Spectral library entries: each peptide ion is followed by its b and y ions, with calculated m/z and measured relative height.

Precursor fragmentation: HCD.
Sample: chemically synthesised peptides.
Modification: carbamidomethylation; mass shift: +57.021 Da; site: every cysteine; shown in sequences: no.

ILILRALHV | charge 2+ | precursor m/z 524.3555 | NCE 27
[
(118.0863, 3%) <y1>
(227.1754, 44%) <b2>
(255.1452, 38%) <y2>
(340.2595, 7%) <b3>
(340.7445, 1%) <b6^2>
(354.7294, 1%) <y6^2>
(368.2292, 3%) <y3>
(397.2866, 2%) <b7^2>
(411.2714, 27%) <y7^2>
(439.2664, 3%) <y4>
(453.3435, 1%) <b4>
(465.8160, 100%) <b8^2>
(467.8135, 32%) <y8^2>
(595.3674, 11%) <y5>
(609.4446, 3%) <b5>
(680.4818, 8%) <b6>
(708.4515, 33%) <y6>
(793.5658, 80%) <b7>
(821.5356, 85%) <y7>
(930.6248, 6%) <b8>
(934.6196, 18%) <y8>
]

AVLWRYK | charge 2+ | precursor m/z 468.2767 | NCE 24
[
(147.1128, 4%) <y1>
(171.1128, 54%) <b2>
(284.1969, 9%) <b3>
(310.1761, 3%) <y2>
(313.6923, 1%) <b5^2>
(326.6819, 2%) <y4^2>
(383.2239, 100%) <y5^2>
(395.2239, 1%) <b6^2>
(432.7581, 22%) <y6^2>
(466.2773, 11%) <y3>
(470.2762, 1%) <b4>
(626.3773, 3%) <b5>
(652.3566, 48%) <y4>
(765.4406, 84%) <y5>
(789.4406, 3%) <b6>
(864.5090, 2%) <y6>
]

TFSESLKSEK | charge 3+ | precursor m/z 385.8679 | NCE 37
[
(147.1128, 50%) <y1>
(249.1234, 6%) <b2>
(276.1554, 13%) <y2>
(302.6869, 2%) <y5^2>
(336.1554, 1%) <b3>
(346.2029, 10%) <y6^2>
(363.1874, 100%) <y3>
(410.7242, 3%) <y7^2>
(454.2402, 7%) <y8^2>
(491.2824, 55%) <y4>
(604.3665, 18%) <y5>
(691.3985, 58%) <y6>
(820.4411, 12%) <y7>
(907.4731, 11%) <y8>
]

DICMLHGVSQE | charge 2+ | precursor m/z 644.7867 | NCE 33
[
(148.0604, 100%) <y1>
(229.1183, 68%) <b2>
(276.1190, 19%) <y2>
(363.1510, 21%) <y3>
(389.1489, 72%) <b3>
(414.1806, 2%) <b7^2>
(519.2409, 5%) <y5>
(520.1894, 29%) <b4>
(633.2735, 14%) <b5>
(656.2998, 41%) <y6>
(769.3839, 16%) <y7>
(770.3324, 23%) <b6>
(827.3539, 61%) <b7>
(900.4244, 20%) <y8>
(926.4222, 44%) <b8>
(1013.4543, 17%) <b9>
(1060.4551, 40%) <y9>
(1141.5128, 5%) <b10>
]

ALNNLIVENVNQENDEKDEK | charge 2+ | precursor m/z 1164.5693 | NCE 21
[
(276.1554, 100%) <y2>
(391.1823, 34%) <y3>
(413.2143, 12%) <b4>
(519.2773, 22%) <y4>
(526.2984, 58%) <b5>
(639.3824, 41%) <b6>
(648.3199, 54%) <y5>
(738.4509, 30%) <b7>
(763.3469, 19%) <y6>
(867.4935, 16%) <b8>
(877.3898, 22%) <y7>
(1006.4324, 12%) <y8>
(1015.4872, 11%) <y17^2>
(1026.9952, 27%) <b18^2>
(1072.5088, 26%) <y18^2>
(1080.6047, 28%) <b10>
(1091.5166, 32%) <b19^2>
(1134.4910, 27%) <y9>
(1194.6477, 15%) <b11>
(1248.5338, 40%) <y10>
(1322.7063, 10%) <b12>
(1461.6453, 29%) <y12>
(1590.6877, 48%) <y13>
(1680.8187, 22%) <b15>
(1689.7562, 65%) <y14>
(1802.8403, 19%) <y15>
]

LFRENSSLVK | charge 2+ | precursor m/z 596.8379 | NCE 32
[
(147.1128, 66%) <y1>
(246.1812, 36%) <y2>
(261.1598, 1%) <b2>
(330.6768, 1%) <b5^2>
(359.2653, 4%) <y3>
(374.1928, 2%) <b6^2>
(417.2609, 4%) <b3>
(417.7089, 6%) <b7^2>
(446.2973, 2%) <y4>
(466.7616, 1%) <y8^2>
(474.2509, 3%) <b8^2>
(523.7851, 1%) <b9^2>
(533.3293, 1%) <y5>
(540.2958, 2%) <y9^2>
(546.3035, 2%) <b4>
(647.3723, 2%) <y6>
(660.3464, 4%) <b5>
(747.3784, 5%) <b6>
(776.4149, 4%) <y7>
(834.4105, 46%) <b7>
(932.5160, 2%) <y8>
(947.4945, 100%) <b8>
(1046.5629, 50%) <b9>
(1079.5844, 1%) <y9>
]

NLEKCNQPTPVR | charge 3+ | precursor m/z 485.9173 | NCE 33
[
(175.1190, 12%) <y1>
(186.1237, 3%) <y3^2>
(228.1343, 13%) <b2>
(243.1396, 1%) <b4^2>
(274.1874, 2%) <y2>
(285.1739, 7%) <y5^2>
(357.1768, 5%) <b3>
(371.2401, 42%) <y3>
(380.1763, 3%) <b6^2>
(444.2056, 2%) <b7^2>
(472.2878, 11%) <y4>
(485.2718, 3%) <b4>
(486.2400, 2%) <y8^2>
(550.2875, 6%) <y9^2>
(569.3406, 100%) <y5>
(614.8088, 7%) <y10^2>
(645.3025, 3%) <b5>
(671.3508, 2%) <y11^2>
(697.3992, 3%) <y6>
(759.3454, 5%) <b6>
(811.4421, 6%) <y7>
(887.4040, 2%) <b7>
(971.4727, 8%) <y8>
(1099.5677, 1%) <y9>
]

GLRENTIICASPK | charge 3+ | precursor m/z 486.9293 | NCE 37
[
(147.1128, 29%) <y1>
(171.1128, 5%) <b2>
(244.1656, 100%) <y2>
(281.6363, 3%) <y5^2>
(327.2139, 10%) <b3>
(331.1976, 37%) <y3>
(336.1772, 7%) <b6^2>
(338.1783, 4%) <y6^2>
(402.2347, 16%) <y4>
(456.2565, 5%) <b4>
(562.2654, 64%) <y5>
(570.2994, 31%) <b5>
(608.3112, 2%) <b11^2>
(671.3471, 90%) <b6>
(675.3494, 92%) <y6>
(784.4312, 17%) <b7>
(788.4335, 6%) <y7>
]

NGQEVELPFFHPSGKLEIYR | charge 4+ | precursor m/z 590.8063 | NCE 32
[
(172.0717, 14%) <b2>
(175.1190, 6%) <y1>
(300.1302, 18%) <b3>
(338.1823, 1%) <y2>
(400.5559, 2%) <y10^3>
(429.1729, 7%) <b4>
(451.2664, 6%) <y3>
(483.2744, 2%) <y8^2>
(530.9525, 69%) <y13^3>
(531.8007, 24%) <y9^2>
(568.6471, 11%) <y14^3>
(580.3090, 6%) <y4>
(600.3302, 11%) <y10^2>
(644.6841, 3%) <y16^3>
(657.2839, 2%) <b6>
(673.8644, 12%) <y11^2>
(693.3930, 6%) <y5>
(747.3986, 14%) <y12^2>
(795.9250, 100%) <y13^2>
(852.4670, 15%) <y14^2>
(916.9883, 13%) <y15^2>
(965.5414, 2%) <y8>
(966.5225, 5%) <y16^2>
(1062.5942, 21%) <y9>
(1346.7216, 2%) <y11>
]

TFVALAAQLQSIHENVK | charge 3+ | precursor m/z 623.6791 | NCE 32
[
(147.1128, 34%) <y1>
(246.1812, 5%) <y2>
(249.1234, 100%) <b2>
(348.1918, 29%) <b3>
(360.2242, 8%) <y3>
(419.2289, 13%) <b4>
(489.2667, 11%) <y4>
(534.2958, 10%) <y9^2>
(598.3251, 12%) <y10^2>
(626.3256, 34%) <y5>
(633.8437, 27%) <y11^2>
(669.3622, 26%) <y12^2>
(725.9042, 27%) <y13^2>
(739.4097, 7%) <y6>
(761.4229, 26%) <y14^2>
(802.4457, 6%) <b8>
(810.9570, 16%) <y15^2>
(826.4418, 34%) <y7>
(954.5003, 38%) <y8>
(1067.5844, 32%) <y9>
(1195.6429, 15%) <y10>
(1266.6801, 14%) <y11>
(1337.7172, 6%) <y12>
]

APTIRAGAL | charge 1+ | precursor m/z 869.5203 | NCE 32
[
(169.0972, 15%) <b2>
(270.1448, 40%) <b3>
(383.2289, 17%) <b4>
(487.2987, 23%) <y5>
(539.3300, 100%) <b5>
(600.3828, 23%) <y6>
(610.3671, 18%) <b6>
(667.3886, 10%) <b7>
(701.4304, 10%) <y7>
(738.4257, 36%) <b8>
(798.4832, 6%) <y8>
]

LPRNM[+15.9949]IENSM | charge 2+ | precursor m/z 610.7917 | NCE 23
[
(150.0583, 15%) <y1>
(211.1441, 10%) <b2>
(237.0903, 53%) <y2>
(351.1333, 26%) <y3>
(492.7502, 38%) <b8^2>
(536.2662, 71%) <b9^2>
(554.2497, 100%) <y9^2>
(593.2599, 23%) <y5>
(741.4076, 38%) <b6>
(870.4502, 52%) <b7>
(984.4931, 49%) <b8>
(1071.5251, 18%) <b9>
]

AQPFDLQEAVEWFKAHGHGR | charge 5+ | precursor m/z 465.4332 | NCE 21
[
(175.1190, 1%) <y1>
(200.1030, 79%) <b2>
(213.6140, 5%) <y4^2>
(232.1404, 1%) <y2>
(282.1435, 7%) <y5^2>
(297.1557, 2%) <b3>
(303.8316, 2%) <y8^3>
(317.6620, 3%) <y6^2>
(365.8580, 8%) <y9^3>
(369.1993, 2%) <y3>
(381.7095, 8%) <y7^2>
(408.8722, 25%) <y10^3>
(426.2208, 10%) <y4>
(441.8950, 41%) <y11^3>
(444.2242, 7%) <b4>
(455.2437, 31%) <y8^2>
(465.5741, 96%) <y12^3>
(508.5883, 100%) <y13^3>
(548.2834, 67%) <y9^2>
(551.2745, 24%) <y14^3>
(559.2511, 51%) <b5>
(563.2797, 6%) <y5>
(588.9691, 5%) <y15^3>
(612.8047, 97%) <y10^2>
(627.3115, 11%) <y16^3>
(634.3168, 5%) <y6>
(662.3389, 46%) <y11^2>
(672.3351, 24%) <b6>
(676.3342, 8%) <y17^3>
(697.8574, 21%) <y12^2>
(762.3787, 10%) <y13^2>
(800.3937, 4%) <b7>
(826.4080, 2%) <y14^2>
]

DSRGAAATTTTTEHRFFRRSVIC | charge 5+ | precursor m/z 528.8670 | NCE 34
[
(179.0485, 45%) <y1>
(203.0663, 1%) <b2>
(208.5981, 1%) <b4^2>
(244.1166, 3%) <b5^2>
(279.6352, 10%) <b6^2>
(292.1326, 3%) <y2>
(315.1537, 4%) <b7^2>
(359.1674, 5%) <b3>
(365.6776, 6%) <b8^2>
(416.1888, 4%) <b4>
(459.9155, 42%) <y10^3>
(487.2259, 37%) <b5>
(502.9297, 1%) <y11^3>
(536.6123, 12%) <y12^3>
(542.7897, 3%) <y8^2>
(558.2631, 74%) <b6>
(570.2949, 46%) <y13^3>
(603.9774, 100%) <y14^3>
(629.3002, 43%) <b7>
(634.3341, 2%) <y5>
(637.6600, 80%) <y15^3>
(671.3425, 48%) <y16^3>
(689.3697, 18%) <y10^2>
(695.0215, 12%) <y17^3>
(730.3478, 6%) <b8>
(804.4148, 3%) <y12^2>
(854.9387, 3%) <y13^2>
(905.4625, 3%) <y14^2>
(955.9863, 2%) <y15^2>
]